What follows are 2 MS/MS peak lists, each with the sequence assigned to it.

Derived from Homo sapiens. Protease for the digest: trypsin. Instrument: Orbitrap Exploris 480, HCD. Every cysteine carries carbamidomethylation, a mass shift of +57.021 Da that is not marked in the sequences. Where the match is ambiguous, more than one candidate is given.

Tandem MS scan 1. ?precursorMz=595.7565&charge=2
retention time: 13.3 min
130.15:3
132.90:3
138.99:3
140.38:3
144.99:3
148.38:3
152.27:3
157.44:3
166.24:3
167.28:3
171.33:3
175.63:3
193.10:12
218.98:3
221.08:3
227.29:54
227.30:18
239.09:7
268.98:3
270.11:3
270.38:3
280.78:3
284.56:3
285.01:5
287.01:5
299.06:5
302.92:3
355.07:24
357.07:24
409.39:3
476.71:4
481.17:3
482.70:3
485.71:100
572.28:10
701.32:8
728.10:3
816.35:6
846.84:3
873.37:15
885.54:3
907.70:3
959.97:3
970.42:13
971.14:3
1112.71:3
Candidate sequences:
1. GYPGDEGGPGER, probability 90%
Fragment matches: 572.28 = y6, 701.32 = y7, 816.35 = y8, 873.37 = y9, 970.42 = y10, 485.71 = y10^2+, 476.71 = y10-H2O^2+, 193.10 = a2, 270.11 = internal PGD

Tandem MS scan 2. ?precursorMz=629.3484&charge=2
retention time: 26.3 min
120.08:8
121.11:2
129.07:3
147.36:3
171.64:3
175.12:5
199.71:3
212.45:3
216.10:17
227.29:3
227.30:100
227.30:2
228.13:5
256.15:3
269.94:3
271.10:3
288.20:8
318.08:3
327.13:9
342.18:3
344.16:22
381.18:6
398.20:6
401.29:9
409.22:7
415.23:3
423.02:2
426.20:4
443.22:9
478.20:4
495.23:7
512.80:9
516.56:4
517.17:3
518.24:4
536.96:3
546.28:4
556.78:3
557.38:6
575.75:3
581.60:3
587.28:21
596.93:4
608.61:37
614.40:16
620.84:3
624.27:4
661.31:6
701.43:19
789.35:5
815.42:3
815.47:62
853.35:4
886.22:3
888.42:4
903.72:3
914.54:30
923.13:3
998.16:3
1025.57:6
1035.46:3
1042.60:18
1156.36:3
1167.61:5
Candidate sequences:
1. TNQVNSGGVLLR, probability 99%
Fragment matches: 175.12 = y1, 288.20 = y2, 401.29 = y3, 557.38 = y5, 614.40 = y6, 701.43 = y7, 815.47 = y8, 914.54 = y9, 1042.60 = y10, 216.10 = b2, 344.16 = b3, 443.22 = b4, 1025.57 = y10-NH3, 512.80 = y10-H2O^2+, 327.13 = b3-NH3, 426.20 = b4-NH3, 415.23 = a4, 620.84 = p-NH3^2+, 228.13 = internal QV, 342.18 = internal NQV